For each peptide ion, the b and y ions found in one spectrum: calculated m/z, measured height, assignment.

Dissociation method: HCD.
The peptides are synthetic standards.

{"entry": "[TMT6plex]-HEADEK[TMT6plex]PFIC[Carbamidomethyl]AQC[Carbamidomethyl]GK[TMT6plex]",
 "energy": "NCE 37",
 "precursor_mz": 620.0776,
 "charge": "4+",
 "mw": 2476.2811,
 "ions": [
  {"mz": 952.454, "intensity": 30, "ion": "y6"},
  {"mz": 942.988, "intensity": 40, "ion": "b12++"},
  {"mz": 878.958, "intensity": 70, "ion": "b11++"},
  {"mz": 843.440, "intensity": 160, "ion": "b10++"},
  {"mz": 833.962, "intensity": 20, "ion": "y10++"},
  {"mz": 811.378, "intensity": 60, "ion": "b5"},
  {"mz": 792.424, "intensity": 90, "ion": "y5"},
  {"mz": 763.424, "intensity": 270, "ion": "b9++"},
  {"mz": 721.386, "intensity": 150, "ion": "y4"},
  {"mz": 706.882, "intensity": 539, "ion": "b8++"},
  {"mz": 704.360, "intensity": 170, "ion": "y14+++"},
  {"mz": 682.336, "intensity": 130, "ion": "b4"},
  {"mz": 633.348, "intensity": 50, "ion": "b7++"},
  {"mz": 593.328, "intensity": 619, "ion": "y3"},
  {"mz": 584.822, "intensity": 999, "ion": "b6++"},
  {"mz": 567.309, "intensity": 30, "ion": "b3"},
  {"mz": 509.285, "intensity": 10, "ion": "b9+++"},
  {"mz": 496.272, "intensity": 60, "ion": "b2"},
  {"mz": 471.591, "intensity": 60, "ion": "b8+++"},
  {"mz": 433.297, "intensity": 559, "ion": "y2"},
  {"mz": 422.568, "intensity": 180, "ion": "b7+++"},
  {"mz": 406.193, "intensity": 40, "ion": "b5++"},
  {"mz": 390.217, "intensity": 290, "ion": "b6+++"},
  {"mz": 376.276, "intensity": 140, "ion": "y1"},
  {"mz": 367.229, "intensity": 70, "ion": "b1"},
  {"mz": 341.672, "intensity": 80, "ion": "b4++"},
  {"mz": 297.168, "intensity": 50, "ion": "y3++"},
  {"mz": 284.158, "intensity": 40, "ion": "b3++"},
  {"mz": 248.639, "intensity": 30, "ion": "b2++"}
]}

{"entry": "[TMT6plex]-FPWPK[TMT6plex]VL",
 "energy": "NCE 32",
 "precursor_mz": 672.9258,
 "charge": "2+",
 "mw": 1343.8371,
 "ions": [
  {"mz": 968.613, "intensity": 759, "ion": "y6"},
  {"mz": 871.560, "intensity": 80, "ion": "y5"},
  {"mz": 685.481, "intensity": 639, "ion": "y4"},
  {"mz": 660.371, "intensity": 140, "ion": "b3"},
  {"mz": 607.379, "intensity": 200, "ion": "b6++"},
  {"mz": 557.844, "intensity": 150, "ion": "b5++"},
  {"mz": 484.810, "intensity": 50, "ion": "y6++"},
  {"mz": 474.291, "intensity": 30, "ion": "b2"},
  {"mz": 377.239, "intensity": 999, "ion": "b1"},
  {"mz": 343.244, "intensity": 30, "ion": "y4++"},
  {"mz": 231.170, "intensity": 40, "ion": "y2"}
]}

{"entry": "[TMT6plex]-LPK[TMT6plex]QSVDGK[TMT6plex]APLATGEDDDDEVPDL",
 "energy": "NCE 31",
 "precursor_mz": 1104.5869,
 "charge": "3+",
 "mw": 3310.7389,
 "ions": [
  {"mz": 1484.790, "intensity": 291, "ion": "b22++"},
  {"mz": 1435.255, "intensity": 375, "ion": "b21++"},
  {"mz": 1370.734, "intensity": 125, "ion": "b20++"},
  {"mz": 1313.221, "intensity": 55, "ion": "b19++"},
  {"mz": 1255.707, "intensity": 69, "ion": "b18++"},
  {"mz": 1226.751, "intensity": 208, "ion": "b7"},
  {"mz": 1198.194, "intensity": 111, "ion": "b17++"},
  {"mz": 1140.680, "intensity": 42, "ion": "b16++"},
  {"mz": 1047.648, "intensity": 69, "ion": "b14++"},
  {"mz": 997.124, "intensity": 180, "ion": "b13++"},
  {"mz": 961.606, "intensity": 125, "ion": "b12++"},
  {"mz": 856.537, "intensity": 194, "ion": "b10++"},
  {"mz": 821.019, "intensity": 111, "ion": "b9++"},
  {"mz": 613.879, "intensity": 375, "ion": "b7++"},
  {"mz": 556.366, "intensity": 42, "ion": "b6++"},
  {"mz": 443.250, "intensity": 55, "ion": "y4"},
  {"mz": 344.182, "intensity": 999, "ion": "y3"},
  {"mz": 343.254, "intensity": 153, "ion": "b1"},
  {"mz": 247.129, "intensity": 83, "ion": "y2"}
]}

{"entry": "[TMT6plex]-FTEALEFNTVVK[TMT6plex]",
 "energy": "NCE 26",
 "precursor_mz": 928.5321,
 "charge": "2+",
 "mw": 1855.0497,
 "ions": [
  {"mz": 1480.788, "intensity": 589, "ion": "b11"},
  {"mz": 1479.826, "intensity": 290, "ion": "y11"},
  {"mz": 1381.720, "intensity": 310, "ion": "b10"},
  {"mz": 1378.778, "intensity": 130, "ion": "y10"},
  {"mz": 1282.652, "intensity": 190, "ion": "b9"},
  {"mz": 1249.735, "intensity": 380, "ion": "y9"},
  {"mz": 1181.604, "intensity": 160, "ion": "b8"},
  {"mz": 1178.698, "intensity": 300, "ion": "y8"},
  {"mz": 1067.561, "intensity": 280, "ion": "b7"},
  {"mz": 1065.614, "intensity": 430, "ion": "y7"},
  {"mz": 936.572, "intensity": 509, "ion": "y6"},
  {"mz": 920.493, "intensity": 999, "ion": "b6"},
  {"mz": 791.450, "intensity": 490, "ion": "b5"},
  {"mz": 789.503, "intensity": 270, "ion": "y5"},
  {"mz": 678.366, "intensity": 420, "ion": "b4"},
  {"mz": 675.460, "intensity": 170, "ion": "y4"},
  {"mz": 607.329, "intensity": 420, "ion": "b3"},
  {"mz": 574.413, "intensity": 180, "ion": "y3"},
  {"mz": 478.286, "intensity": 140, "ion": "b2"},
  {"mz": 475.344, "intensity": 579, "ion": "y2"},
  {"mz": 377.239, "intensity": 350, "ion": "b1"},
  {"mz": 376.276, "intensity": 869, "ion": "y1"}
]}

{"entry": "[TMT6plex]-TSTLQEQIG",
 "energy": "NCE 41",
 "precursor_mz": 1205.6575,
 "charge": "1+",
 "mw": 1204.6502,
 "ions": [
  {"mz": 1017.541, "intensity": 30, "ion": "b7"},
  {"mz": 889.483, "intensity": 210, "ion": "b6"},
  {"mz": 760.440, "intensity": 380, "ion": "b5"},
  {"mz": 632.382, "intensity": 450, "ion": "b4"},
  {"mz": 519.298, "intensity": 999, "ion": "b3"},
  {"mz": 418.250, "intensity": 609, "ion": "b2"},
  {"mz": 331.218, "intensity": 410, "ion": "b1"}
]}

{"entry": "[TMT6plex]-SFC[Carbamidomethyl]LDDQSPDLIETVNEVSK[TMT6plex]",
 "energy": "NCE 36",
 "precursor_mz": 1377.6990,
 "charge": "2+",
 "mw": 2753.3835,
 "ions": [
  {"mz": 1902.986, "intensity": 10, "ion": "y15"},
  {"mz": 1850.868, "intensity": 10, "ion": "b14"},
  {"mz": 1787.959, "intensity": 20, "ion": "y14"},
  {"mz": 1749.820, "intensity": 30, "ion": "b13"},
  {"mz": 1659.900, "intensity": 50, "ion": "y13"},
  {"mz": 1620.778, "intensity": 50, "ion": "b12"},
  {"mz": 1572.868, "intensity": 190, "ion": "y12"},
  {"mz": 1507.694, "intensity": 110, "ion": "b11"},
  {"mz": 1475.815, "intensity": 20, "ion": "y11"},
  {"mz": 1394.610, "intensity": 290, "ion": "b10"},
  {"mz": 1360.788, "intensity": 150, "ion": "y10"},
  {"mz": 1279.583, "intensity": 10, "ion": "b9"},
  {"mz": 1247.704, "intensity": 120, "ion": "y9"},
  {"mz": 1182.530, "intensity": 450, "ion": "b8"},
  {"mz": 1134.620, "intensity": 280, "ion": "y8"},
  {"mz": 1095.498, "intensity": 430, "ion": "b7"},
  {"mz": 1005.578, "intensity": 250, "ion": "y7"},
  {"mz": 967.439, "intensity": 999, "ion": "b6"},
  {"mz": 904.530, "intensity": 180, "ion": "y6"},
  {"mz": 852.412, "intensity": 659, "ion": "b5"},
  {"mz": 805.462, "intensity": 390, "ion": "y5"},
  {"mz": 737.385, "intensity": 180, "ion": "b4"},
  {"mz": 691.419, "intensity": 180, "ion": "y4"},
  {"mz": 624.301, "intensity": 370, "ion": "b3"},
  {"mz": 562.376, "intensity": 300, "ion": "y3"},
  {"mz": 464.271, "intensity": 160, "ion": "b2"},
  {"mz": 463.308, "intensity": 509, "ion": "y2"},
  {"mz": 376.276, "intensity": 270, "ion": "y1"},
  {"mz": 317.202, "intensity": 210, "ion": "b1"}
]}

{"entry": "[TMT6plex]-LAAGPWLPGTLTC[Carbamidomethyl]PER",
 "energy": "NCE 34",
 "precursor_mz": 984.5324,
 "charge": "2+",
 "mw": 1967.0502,
 "ions": [
  {"mz": 1625.810, "intensity": 240, "ion": "y15"},
  {"mz": 1554.773, "intensity": 240, "ion": "y14"},
  {"mz": 1483.736, "intensity": 410, "ion": "y13"},
  {"mz": 1426.715, "intensity": 300, "ion": "y12"},
  {"mz": 1407.820, "intensity": 30, "ion": "b12"},
  {"mz": 1329.662, "intensity": 50, "ion": "y11"},
  {"mz": 1306.772, "intensity": 30, "ion": "b11"},
  {"mz": 1193.688, "intensity": 30, "ion": "b10"},
  {"mz": 1143.583, "intensity": 140, "ion": "y10"},
  {"mz": 1030.499, "intensity": 999, "ion": "y9"},
  {"mz": 938.566, "intensity": 719, "ion": "b7"},
  {"mz": 933.446, "intensity": 50, "ion": "y8"},
  {"mz": 876.424, "intensity": 30, "ion": "y7"},
  {"mz": 825.482, "intensity": 410, "ion": "b6"},
  {"mz": 775.377, "intensity": 60, "ion": "y6"},
  {"mz": 662.293, "intensity": 40, "ion": "y5"},
  {"mz": 639.403, "intensity": 30, "ion": "b5"},
  {"mz": 561.245, "intensity": 50, "ion": "y4"},
  {"mz": 542.350, "intensity": 500, "ion": "b4"},
  {"mz": 485.328, "intensity": 669, "ion": "b3"},
  {"mz": 414.291, "intensity": 689, "ion": "b2"},
  {"mz": 401.214, "intensity": 120, "ion": "y3"},
  {"mz": 343.254, "intensity": 609, "ion": "b1"},
  {"mz": 175.119, "intensity": 210, "ion": "y1"}
]}

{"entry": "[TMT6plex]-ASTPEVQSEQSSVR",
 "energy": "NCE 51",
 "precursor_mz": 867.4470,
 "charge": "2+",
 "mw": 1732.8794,
 "ions": [
  {"mz": 1245.607, "intensity": 30, "ion": "y11"},
  {"mz": 1029.541, "intensity": 10, "ion": "b8"},
  {"mz": 1019.512, "intensity": 30, "ion": "y9"},
  {"mz": 942.509, "intensity": 30, "ion": "b7"},
  {"mz": 920.443, "intensity": 20, "ion": "y8"},
  {"mz": 814.451, "intensity": 140, "ion": "b6"},
  {"mz": 792.385, "intensity": 50, "ion": "y7"},
  {"mz": 715.382, "intensity": 799, "ion": "b5"},
  {"mz": 705.353, "intensity": 40, "ion": "y6"},
  {"mz": 576.310, "intensity": 150, "ion": "y5"},
  {"mz": 489.287, "intensity": 749, "ion": "b3"},
  {"mz": 448.251, "intensity": 100, "ion": "y4"},
  {"mz": 388.239, "intensity": 839, "ion": "b2"},
  {"mz": 361.219, "intensity": 90, "ion": "y3"},
  {"mz": 301.207, "intensity": 999, "ion": "b1"},
  {"mz": 274.187, "intensity": 130, "ion": "y2"},
  {"mz": 175.119, "intensity": 869, "ion": "y1"}
]}

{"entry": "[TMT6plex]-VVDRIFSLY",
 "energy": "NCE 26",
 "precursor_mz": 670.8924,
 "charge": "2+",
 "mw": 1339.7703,
 "ions": [
  {"mz": 1159.704, "intensity": 40, "ion": "b8"},
  {"mz": 1046.620, "intensity": 30, "ion": "b7"},
  {"mz": 1012.546, "intensity": 250, "ion": "y8"},
  {"mz": 959.588, "intensity": 30, "ion": "b6"},
  {"mz": 913.478, "intensity": 40, "ion": "y7"},
  {"mz": 812.519, "intensity": 20, "ion": "b5"},
  {"mz": 798.451, "intensity": 350, "ion": "y6"},
  {"mz": 642.350, "intensity": 70, "ion": "y5"},
  {"mz": 580.355, "intensity": 999, "ion": "b8++"},
  {"mz": 543.334, "intensity": 509, "ion": "b3"},
  {"mz": 529.266, "intensity": 20, "ion": "y4"},
  {"mz": 523.813, "intensity": 240, "ion": "b7++"},
  {"mz": 480.297, "intensity": 130, "ion": "b6++"},
  {"mz": 428.307, "intensity": 70, "ion": "b2"},
  {"mz": 406.763, "intensity": 80, "ion": "b5++"},
  {"mz": 382.197, "intensity": 30, "ion": "y3"},
  {"mz": 350.221, "intensity": 120, "ion": "b4++"},
  {"mz": 329.239, "intensity": 300, "ion": "b1"},
  {"mz": 295.165, "intensity": 110, "ion": "y2"},
  {"mz": 182.081, "intensity": 70, "ion": "y1"}
]}

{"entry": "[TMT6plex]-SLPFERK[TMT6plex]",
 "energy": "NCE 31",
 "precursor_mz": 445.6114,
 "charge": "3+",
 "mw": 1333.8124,
 "ions": [
  {"mz": 905.541, "intensity": 30, "ion": "y5"},
  {"mz": 803.450, "intensity": 170, "ion": "b5"},
  {"mz": 674.407, "intensity": 240, "ion": "b4"},
  {"mz": 532.377, "intensity": 10, "ion": "y2"},
  {"mz": 527.339, "intensity": 20, "ion": "b3"},
  {"mz": 509.816, "intensity": 90, "ion": "y6++"},
  {"mz": 480.279, "intensity": 160, "ion": "b6++"},
  {"mz": 453.274, "intensity": 130, "ion": "y5++"},
  {"mz": 430.286, "intensity": 999, "ion": "b2"},
  {"mz": 404.748, "intensity": 10, "ion": "y4++"},
  {"mz": 376.276, "intensity": 330, "ion": "y1"},
  {"mz": 331.213, "intensity": 50, "ion": "y3++"},
  {"mz": 317.202, "intensity": 120, "ion": "b1"},
  {"mz": 266.692, "intensity": 430, "ion": "y2++"}
]}

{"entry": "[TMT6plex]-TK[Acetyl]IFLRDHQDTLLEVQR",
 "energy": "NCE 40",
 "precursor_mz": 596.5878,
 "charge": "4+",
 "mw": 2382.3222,
 "ions": [
  {"mz": 973.531, "intensity": 110, "ion": "y8"},
  {"mz": 858.504, "intensity": 170, "ion": "y7"},
  {"mz": 813.944, "intensity": 260, "ion": "b11++"},
  {"mz": 763.420, "intensity": 450, "ion": "b10++"},
  {"mz": 757.457, "intensity": 180, "ion": "y6"},
  {"mz": 705.906, "intensity": 150, "ion": "b9++"},
  {"mz": 644.373, "intensity": 909, "ion": "y5"},
  {"mz": 641.877, "intensity": 879, "ion": "b8++"},
  {"mz": 614.407, "intensity": 160, "ion": "b3"},
  {"mz": 573.348, "intensity": 829, "ion": "b7++"},
  {"mz": 531.289, "intensity": 999, "ion": "y4"},
  {"mz": 515.834, "intensity": 120, "ion": "b6++"},
  {"mz": 509.282, "intensity": 789, "ion": "b10+++"},
  {"mz": 503.930, "intensity": 140, "ion": "y12+++"},
  {"mz": 501.323, "intensity": 270, "ion": "b2"},
  {"mz": 470.940, "intensity": 110, "ion": "b9+++"},
  {"mz": 402.246, "intensity": 450, "ion": "y3"},
  {"mz": 303.178, "intensity": 110, "ion": "y2"},
  {"mz": 175.119, "intensity": 480, "ion": "y1"}
]}